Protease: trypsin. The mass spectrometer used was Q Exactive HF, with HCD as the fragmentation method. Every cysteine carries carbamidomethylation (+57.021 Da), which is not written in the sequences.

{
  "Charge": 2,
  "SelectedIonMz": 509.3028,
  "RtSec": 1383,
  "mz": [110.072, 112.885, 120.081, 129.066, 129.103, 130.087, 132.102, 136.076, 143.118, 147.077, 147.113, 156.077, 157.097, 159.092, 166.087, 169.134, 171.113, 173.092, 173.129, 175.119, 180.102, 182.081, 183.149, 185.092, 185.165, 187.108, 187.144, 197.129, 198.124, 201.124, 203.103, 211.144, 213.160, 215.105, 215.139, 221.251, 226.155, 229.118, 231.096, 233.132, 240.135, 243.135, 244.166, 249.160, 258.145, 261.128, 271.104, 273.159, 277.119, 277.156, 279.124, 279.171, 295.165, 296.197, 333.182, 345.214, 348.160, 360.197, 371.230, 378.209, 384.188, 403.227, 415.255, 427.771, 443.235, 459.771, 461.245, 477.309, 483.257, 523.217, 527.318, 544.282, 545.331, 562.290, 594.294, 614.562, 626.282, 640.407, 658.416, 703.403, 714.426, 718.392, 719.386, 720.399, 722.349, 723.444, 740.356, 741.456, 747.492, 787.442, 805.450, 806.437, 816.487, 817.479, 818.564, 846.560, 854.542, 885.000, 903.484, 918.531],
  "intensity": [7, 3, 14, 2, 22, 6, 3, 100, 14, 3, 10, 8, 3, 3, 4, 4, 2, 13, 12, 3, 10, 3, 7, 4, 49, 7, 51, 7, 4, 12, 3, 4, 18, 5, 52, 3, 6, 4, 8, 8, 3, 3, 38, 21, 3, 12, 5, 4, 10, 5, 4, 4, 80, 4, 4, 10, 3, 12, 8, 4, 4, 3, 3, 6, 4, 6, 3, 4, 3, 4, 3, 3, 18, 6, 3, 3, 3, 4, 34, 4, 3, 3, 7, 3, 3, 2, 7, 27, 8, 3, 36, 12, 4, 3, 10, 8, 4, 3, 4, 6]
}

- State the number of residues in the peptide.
  9 residues in total.

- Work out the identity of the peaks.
  y(1) +K	147.113
y(2) +P	244.166
y(3) +T	345.214
y(5) +SL	545.331
y(6) +I	658.416
y(7) +M[+15.9949]	805.450
y(7)(2+)	403.227
y(8) +L	918.531
y(8)(2+)	459.771
b(2) +VL	213.160
b(3) +M[+15.9949]	360.197
y(1)-H2O	129.103
y(1)-NH3	130.087
y(2)-H2O	226.155
y(5)-H2O	527.318
y(6)-H2O	640.407
y(7)-CH4SO	741.456
y(7)-H2O	787.442
y(7)-CH4SO(2+)	371.230
y(8)-CH4SO	854.542
y(8)-CH4SO(2+)	427.771
b(3)-CH4SO	296.197
a(2)	185.165
precursor-CH4SO(2+)	477.309
int(M[+15.9949]IS)	348.160
int(ISLT)	415.255
int(LM[+15.9949]IS)	461.245

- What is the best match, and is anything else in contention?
  VLM[+15.9949]ISLTPK [very strong]

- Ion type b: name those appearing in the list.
  b2 and b3.

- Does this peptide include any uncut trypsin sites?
  Zero.